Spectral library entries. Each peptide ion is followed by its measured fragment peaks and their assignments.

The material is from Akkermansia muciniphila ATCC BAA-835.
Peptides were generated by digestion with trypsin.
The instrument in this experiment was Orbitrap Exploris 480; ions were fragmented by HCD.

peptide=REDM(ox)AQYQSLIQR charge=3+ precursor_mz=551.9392
101.071  0.27 (Imm-Q)
102.055  0.03 (Imm-E)
110.071  0.07
112.087  0.03 (Imm-R-NH3)
120.081  0.10
129.066  0.04
129.102  0.24
136.076  0.67 (Imm-Y)
147.113  0.04
173.128  0.05 (int(SL-CO))
175.119  0.21 (y1)
181.097  0.07
198.087  0.03
200.104  0.06 (int(AQ))
201.124  0.04 (int(SL))
207.113  0.03
228.613  0.05
247.108  0.08
264.134  0.05 (int(QY-CO))
274.611  0.26 (b4²⁺)
275.106  0.06
286.151  0.09 (b2)
286.643  0.07
288.203  0.20
292.130  0.08 (int(QY))
303.178  0.13 (y2)
310.129  0.10 (b5²⁺)
310.176  0.04
318.643  0.15
342.160  0.13
363.716  0.06 (y6-H2O²⁺)
374.158  0.09 (b6²⁺)
375.201  0.04
399.237  0.04 (y3-NH3)
401.179  0.25 (b3)
416.262  0.31 (y3)
423.692  0.03
433.177  0.05
455.688  0.06 (b7²⁺)
484.212  0.03 (b4-CH4SO)
487.747  0.03
509.276  0.03 (y8-H2O²⁺)
516.759  0.03
519.259  0.04
525.263  0.04
527.255  0.03
529.347  0.22 (y4)
534.272  0.04
538.770  0.03
543.290  0.06
547.277  0.09
548.213  0.51 (b4)
555.250  0.04 (b5-CH4SO)
591.256  0.14 (a5)
596.813  0.08
599.351  0.03 (y5-NH3)
616.378  1.00 (y5)
619.251  0.40 (b5)
621.306  0.08
636.276  0.06
638.357  0.04
655.315  0.06
664.305  0.12
670.347  0.07
683.314  0.14 (b6-CH4SO)
694.361  0.03
709.394  0.03
710.381  0.03
710.860  0.03
713.865  0.10
719.321  0.10
719.864  0.10
720.356  0.06
726.424  0.08 (y6-H2O)
727.413  0.21 (y6-NH3)
744.437  0.50 (y6)
747.310  0.74 (b6)
749.387  0.04
773.458  0.03
775.413  0.04
776.872  0.05
777.376  0.14
792.370  0.03
793.402  0.03
806.355  0.04
818.391  0.04
846.439  0.08
872.464  0.06
882.377  0.06 (a7)
890.475  0.07 (y7-NH3)
893.344  0.03 (b7-NH3)
905.424  0.03
907.501  0.43 (y7)
910.370  0.15 (b7)
956.494  0.03
974.499  0.06
975.487  0.03
1001.502  0.04
1052.495  0.03
1139.532  0.03
Estimated confidence: very high

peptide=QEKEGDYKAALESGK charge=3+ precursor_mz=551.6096
101.107  0.04 (Imm-K)
104.053  0.16
110.071  0.15
129.102  1.00 (y1-H2O)
130.086  0.22 (y1-NH3)
136.075  0.09 (Imm-Y)
147.113  0.44 (y1)
175.119  0.21
201.105  0.03
204.134  0.05 (y2)
212.103  0.04
216.134  0.14
234.145  0.47
239.114  0.09
240.134  0.04
247.145  0.05
260.196  0.05
271.122  0.04
287.172  0.04
289.132  0.10
291.166  0.11 (y3)
303.179  0.06
305.182  0.19
333.667  0.03
338.181  0.03 (y7²⁺)
416.261  0.12
420.210  0.07 (y4)
436.220  0.09
438.225  0.07
448.233  0.04
480.726  0.05 (b8-H2O²⁺)
483.767  0.22 (y9²⁺)
516.242  0.05 (b9-H2O²⁺)
517.621  0.04
519.276  0.06
529.349  0.10
533.297  0.11 (y5)
533.757  0.05
534.281  0.06
535.271  0.11
539.619  0.05
540.285  0.06
542.269  0.26
545.299  0.07
545.606  0.24 (p-H2O³⁺)
545.935  0.30 (p-NH3³⁺)
562.285  0.04
565.249  0.05
566.258  0.07
567.251  0.07
569.788  0.03 (y11²⁺)
591.316  0.04
604.330  0.16 (y6)
632.864  0.06
636.336  0.05
637.334  0.05
638.331  0.06
649.810  0.09
657.356  0.04 (y7-H2O)
658.387  0.17
659.399  0.04
664.325  0.17
665.327  0.21
666.326  0.28
669.282  0.11 (b6-H2O)
670.269  0.12 (b6-NH3)
675.368  0.40 (y7)
687.293  0.05 (b6)
698.357  0.08 (y13²⁺)
704.331  0.04
706.831  0.03
707.395  0.03
707.910  0.05
757.445  0.03
761.430  0.05
768.379  0.05
769.370  0.14
795.364  0.06
796.368  0.19
797.366  0.48
803.454  0.03 (y8)
814.400  0.06
828.387  0.04
832.349  0.04 (b7-H2O)
833.338  0.04 (b7-NH3)
839.406  0.09
840.409  0.30
850.365  0.04 (b7)
860.429  0.05
866.390  0.05
867.405  0.17
868.403  0.66
874.502  0.05
926.436  0.04
927.442  0.18
937.427  0.08
954.445  0.08
955.435  0.42
972.461  0.07
973.448  0.13
Estimated confidence: very high

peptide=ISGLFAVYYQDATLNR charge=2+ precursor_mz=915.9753
101.071  0.08 (Imm-Q)
102.055  0.06
104.053  0.08
110.071  0.21
120.081  0.32 (Imm-F)
129.102  0.45
136.076  0.29 (Imm-Y)
143.118  0.07
155.081  0.06
159.092  0.11
171.113  0.09
173.129  0.10 (a2)
175.119  0.16 (y1)
181.097  0.07
199.108  0.09
201.123  0.07 (b2)
212.103  0.07
217.134  0.12
226.156  0.05
227.102  0.06
240.135  0.12 (b3-H2O)
245.129  0.07
258.144  0.14 (b3)
272.172  1.00
283.177  0.05
343.235  0.05
405.214  0.05 (int(SGLF))
458.236  0.05
476.252  0.12
567.296  0.08
574.334  0.07 (y5)
575.325  0.10
627.855  0.06
656.319  0.05
673.324  0.05
680.372  0.08
689.367  0.06 (y6)
715.383  0.05
737.334  0.05
785.433  0.08
786.419  0.06
787.413  0.06 (y13²⁺)
793.457  0.07
794.444  0.06
800.399  0.05 (y7-NH3)
811.071  0.05
811.401  0.08
817.420  0.08 (y7)
881.452  0.05
889.439  0.06
898.473  0.05
899.469  0.07
907.471  0.05 (p-NH3²⁺)
908.478  0.06
918.465  0.06
924.490  0.05
929.515  0.06
980.484  0.16 (y8)
981.486  0.19 (y8 iso1)
985.514  0.05
986.511  0.05
988.486  0.05
1001.517  0.05
1003.482  0.05
1071.557  0.06
1072.565  0.11
1073.546  0.06
1082.524  0.06
1085.593  0.05
1086.578  0.05
1093.584  0.06
1094.592  0.07
1095.060  0.06
1104.554  0.06
1143.550  0.22 (y9)
1144.546  0.42
1160.575  0.05
1171.631  0.07
1182.595  0.06
1216.618  0.05
1238.615  0.06
1242.620  0.09 (y10)
1243.616  0.21
1244.595  0.08
1245.622  0.06
1253.688  0.05
1254.684  0.06
1269.713  0.05
1271.688  0.09
1272.672  0.13
1297.672  0.05
1298.682  0.14
1313.647  0.08 (y11)
1314.654  0.21
1315.678  0.09
1445.733  0.06
1461.729  0.15
1462.702  0.07
1560.788  0.11
1561.762  0.06
Estimated confidence: very high

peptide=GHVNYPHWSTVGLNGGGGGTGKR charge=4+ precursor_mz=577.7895
102.055  0.08
104.053  0.08
110.071  0.30 (Imm-H)
129.102  0.28
136.076  0.09 (Imm-Y)
143.118  0.11
147.113  0.12
159.092  0.18 (Imm-W)
167.093  0.14 (a2)
172.072  0.10 (int(NG))
175.119  0.21 (y1)
178.061  0.18
185.092  0.07
195.088  0.67 (b2)
214.119  0.06 (int(VN))
227.103  0.09
229.098  0.11
235.118  0.07 (int(PH))
256.130  0.08
259.656  0.09 (y5²⁺)
284.125  0.08
288.167  0.17 (y6²⁺)
294.154  0.21 (b3)
304.162  0.08
316.678  0.28 (y7²⁺)
327.166  0.13
340.187  0.08
341.189  0.10
345.188  0.26 (y8²⁺)
358.144  0.21
359.146  0.35
360.143  0.11
360.235  0.12 (y3)
365.216  0.07
373.700  0.35 (y9²⁺)
389.193  0.14
398.204  0.10
403.192  0.23 (b7²⁺)
413.201  0.12
413.696  0.08
422.206  0.10 (y10-NH3²⁺)
430.720  0.23 (y10²⁺)
431.203  0.10
444.234  0.17
445.231  0.20
446.232  0.31
461.286  0.10 (y4)
472.231  0.38
482.232  0.07
496.230  0.12 (b8²⁺)
499.766  0.08
507.257  0.13 (y12-NH3²⁺)
515.772  0.07 (y12²⁺)
518.305  0.19 (y5)
539.744  0.13 (b9²⁺)
540.592  0.09 (b15³⁺)
543.264  0.07 (a5)
555.184  0.16
559.267  0.14
568.277  0.07
568.779  0.10
571.256  0.18 (b5)
573.277  0.10
573.532  0.12 (p-NH3⁴⁺)
573.783  0.18 (p-NH3⁴⁺ iso1)
575.327  0.32 (y6)
581.265  0.29 (b10-H2O²⁺)
590.272  0.22 (b10²⁺)
625.807  0.11
630.800  0.15 (b11-H2O²⁺)
632.349  0.50 (y7)
639.805  0.09 (b11²⁺)
650.314  0.09 (b20³⁺)
650.826  0.13
659.318  0.21
668.316  1.00 (b6)
677.347  0.06
689.370  0.40 (y8)
710.864  0.10
711.361  0.10
724.856  0.17 (b13²⁺)
743.377  0.12 (y16-H2O²⁺)
743.877  0.13 (y16-NH3²⁺)
746.389  0.63 (y9)
752.393  0.08 (y16²⁺)
754.387  0.07
756.424  0.32
765.368  0.08
782.391  0.08
805.372  0.18 (b7)
825.404  0.07
827.460  0.10
843.406  0.15 (y10-NH3)
860.433  0.27 (y10)
861.449  0.16
871.410  0.07
898.504  0.09
1013.521  0.11 (y12-NH3)
1030.543  0.08 (y12)
1042.484  0.06
Estimated confidence: very high